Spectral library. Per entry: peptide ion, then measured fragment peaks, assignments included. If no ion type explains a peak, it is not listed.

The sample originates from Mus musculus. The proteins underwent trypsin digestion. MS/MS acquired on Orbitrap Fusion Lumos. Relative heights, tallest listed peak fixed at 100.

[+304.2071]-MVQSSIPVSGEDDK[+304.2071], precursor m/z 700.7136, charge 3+
101.072 = 36 = Q immonium
102.056 = 25 = E immonium
305.216 = 60 = tag ion
436.262 = 74 = b1
451.323 = 82 = y1
535.327 = 68 = b2
566.349 = 53 = y2
681.377 = 28 = y3
750.427 = 30 = b4
819.441 = 100 = b5-H2O
837.452 = 69 = b5
867.444 = 29 = y5
954.478 = 64 = y6
1150.588 = 26 = y8
How sure: very strong